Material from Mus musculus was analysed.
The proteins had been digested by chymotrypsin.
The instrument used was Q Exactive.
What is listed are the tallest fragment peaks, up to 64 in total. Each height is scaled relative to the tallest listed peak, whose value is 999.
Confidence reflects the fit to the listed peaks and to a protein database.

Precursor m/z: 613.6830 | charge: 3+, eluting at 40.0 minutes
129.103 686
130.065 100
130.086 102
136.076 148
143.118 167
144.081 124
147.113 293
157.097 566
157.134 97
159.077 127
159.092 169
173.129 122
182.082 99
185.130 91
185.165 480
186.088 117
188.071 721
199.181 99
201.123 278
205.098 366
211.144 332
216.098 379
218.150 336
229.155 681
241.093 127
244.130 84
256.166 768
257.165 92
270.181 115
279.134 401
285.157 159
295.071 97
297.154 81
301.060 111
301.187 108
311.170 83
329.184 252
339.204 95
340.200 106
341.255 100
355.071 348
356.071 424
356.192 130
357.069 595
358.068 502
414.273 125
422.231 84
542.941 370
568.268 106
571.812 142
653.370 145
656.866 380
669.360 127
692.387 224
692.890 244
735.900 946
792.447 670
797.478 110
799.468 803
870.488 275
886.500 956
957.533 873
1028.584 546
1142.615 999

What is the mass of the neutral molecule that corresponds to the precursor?
Result 1838.027 Da; calc: (m/z − 1.00728) × 3.

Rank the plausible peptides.
VGVLSAGINAASPNKELAK [almost certain, 99%]

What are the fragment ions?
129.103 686 a2+
130.065 100 none
130.086 102 y1-NH3+
136.076 148 none
143.118 167 none
144.081 124 none
147.113 293 y1+
157.097 566 b2+
157.134 97 internal LA-CO
159.077 127 internal SA
159.092 169 none
173.129 122 none
182.082 99 none
185.130 91 internal LA
185.165 480 none
186.088 117 internal NA
188.071 721 none
199.181 99 none
201.123 278 y2-NH3+
205.098 366 none
211.144 332 none
216.098 379 internal SAG
218.150 336 y2+
229.155 681 none
241.093 127 none
244.130 84 none
256.166 768 b3+
257.165 92 none
270.181 115 internal GVL
279.134 401 none
285.157 159 internal GIN
295.071 97 none
297.154 81 none
301.060 111 none
301.187 108 none
311.170 83 none
329.184 252 internal LSAG
339.204 95 none
340.200 106 internal PNK
341.255 100 none
355.071 348 none
356.071 424 none
356.192 130 internal AGIN
357.069 595 none
358.068 502 none
414.273 125 none
422.231 84 none
542.941 370 none
568.268 106 none
571.812 142 y11++
653.370 145 none
656.866 380 y13++
669.360 127 none
692.387 224 y14++
692.890 244 y14++ M+1
735.900 946 y15++
792.447 670 y16++
797.478 110 none
799.468 803 y7+
870.488 275 y18++
886.500 956 y8+
957.533 873 y9+
1028.584 546 y10+
1142.615 999 y11+

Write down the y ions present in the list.
y1, y2, y7, y8, y9, y10, y11, y13, y14, y15, y16 and y18.

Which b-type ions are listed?
b2 and b3.